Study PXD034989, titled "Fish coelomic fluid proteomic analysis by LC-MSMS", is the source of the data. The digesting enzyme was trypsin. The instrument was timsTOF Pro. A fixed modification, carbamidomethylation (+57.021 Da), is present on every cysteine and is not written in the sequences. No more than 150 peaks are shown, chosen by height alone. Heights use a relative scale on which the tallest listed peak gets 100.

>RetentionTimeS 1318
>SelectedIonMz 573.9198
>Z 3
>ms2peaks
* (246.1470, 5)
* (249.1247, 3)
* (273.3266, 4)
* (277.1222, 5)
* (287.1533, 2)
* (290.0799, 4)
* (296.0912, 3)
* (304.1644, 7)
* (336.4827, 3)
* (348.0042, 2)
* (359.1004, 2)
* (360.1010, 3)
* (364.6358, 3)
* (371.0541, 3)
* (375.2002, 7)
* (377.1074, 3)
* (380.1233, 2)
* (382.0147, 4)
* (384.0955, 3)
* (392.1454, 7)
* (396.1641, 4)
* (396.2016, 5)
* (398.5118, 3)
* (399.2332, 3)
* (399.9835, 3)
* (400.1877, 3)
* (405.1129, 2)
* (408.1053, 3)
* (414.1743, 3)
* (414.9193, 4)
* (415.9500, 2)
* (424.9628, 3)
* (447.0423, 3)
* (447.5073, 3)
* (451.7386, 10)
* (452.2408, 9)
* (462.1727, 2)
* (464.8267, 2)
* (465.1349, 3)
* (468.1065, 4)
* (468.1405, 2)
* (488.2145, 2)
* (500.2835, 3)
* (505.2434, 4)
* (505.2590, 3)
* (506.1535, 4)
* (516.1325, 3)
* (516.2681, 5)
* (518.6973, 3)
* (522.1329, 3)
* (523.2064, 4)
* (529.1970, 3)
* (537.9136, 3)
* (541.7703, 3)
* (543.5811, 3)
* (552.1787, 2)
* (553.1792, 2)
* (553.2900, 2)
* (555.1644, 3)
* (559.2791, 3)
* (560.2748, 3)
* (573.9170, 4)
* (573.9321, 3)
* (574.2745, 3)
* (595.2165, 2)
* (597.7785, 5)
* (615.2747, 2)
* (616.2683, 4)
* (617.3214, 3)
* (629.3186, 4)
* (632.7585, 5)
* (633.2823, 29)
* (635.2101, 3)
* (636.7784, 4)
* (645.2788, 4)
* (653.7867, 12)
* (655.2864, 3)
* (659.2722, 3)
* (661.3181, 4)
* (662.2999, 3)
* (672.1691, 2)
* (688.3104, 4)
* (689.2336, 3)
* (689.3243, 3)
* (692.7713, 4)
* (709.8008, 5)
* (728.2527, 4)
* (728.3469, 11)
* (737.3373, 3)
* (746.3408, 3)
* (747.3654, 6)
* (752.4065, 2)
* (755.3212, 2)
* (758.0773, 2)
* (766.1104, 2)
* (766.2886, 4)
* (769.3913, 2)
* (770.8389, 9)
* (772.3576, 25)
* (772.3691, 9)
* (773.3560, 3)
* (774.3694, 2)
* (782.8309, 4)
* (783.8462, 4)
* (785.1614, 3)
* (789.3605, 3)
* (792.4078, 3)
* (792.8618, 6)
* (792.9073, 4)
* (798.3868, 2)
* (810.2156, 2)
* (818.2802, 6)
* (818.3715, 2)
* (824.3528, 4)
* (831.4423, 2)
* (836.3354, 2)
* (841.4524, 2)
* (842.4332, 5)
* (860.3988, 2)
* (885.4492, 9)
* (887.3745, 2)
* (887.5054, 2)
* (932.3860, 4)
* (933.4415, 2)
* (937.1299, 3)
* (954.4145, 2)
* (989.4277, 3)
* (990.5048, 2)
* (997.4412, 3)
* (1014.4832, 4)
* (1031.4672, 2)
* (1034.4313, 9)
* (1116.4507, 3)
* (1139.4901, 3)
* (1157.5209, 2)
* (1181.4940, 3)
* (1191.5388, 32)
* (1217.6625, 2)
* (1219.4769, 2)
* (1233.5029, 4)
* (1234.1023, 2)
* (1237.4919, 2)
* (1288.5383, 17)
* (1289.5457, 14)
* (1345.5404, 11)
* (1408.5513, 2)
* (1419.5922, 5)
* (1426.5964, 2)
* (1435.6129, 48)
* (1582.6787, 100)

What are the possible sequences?
HFEDCEIREEAER (confidence 0.99)

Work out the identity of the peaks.
290.0799 (internal CE), 304.1644 (y2), 375.2002 (y3), 392.1454 (internal FED), 396.1641 (b3-H2O), 399.2332 (internal EIR), 414.1743 (b3), 451.7386 (y7++), 452.2408 (y7++ isotope), 516.2681 (y8++), 529.1970 (b4), 552.1787 (internal FEDC), 573.9170 (p+++), 615.2747 (y5-H2O), 616.2683 (y5-NH3), 633.2823 (y5), 645.2788 (y10-NH3++), 653.7867 (y10++), 689.2336 (b5), 709.8008 (y11-NH3++), 772.3576 (y6-NH3), 773.3560 (y6-NH3 isotope), 782.8309 (y12-H2O++), 818.2802 (b6), 885.4492 (y7-NH3), 1014.4832 (y8-NH3), 1191.5388 (y9), 1288.5383 (y10-H2O), 1289.5457 (y10-H2O isotope), 1345.5404 (b10), 1435.6129 (y11), 1582.6787 (y12)

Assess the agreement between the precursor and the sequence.
Error +3.3 ppm vs. calculated m/z 573.9179.

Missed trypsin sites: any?
It contains 1, located after R8.

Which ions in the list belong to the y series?
y2, y3, y5, y7, y8, y9, y10, y11 and y12.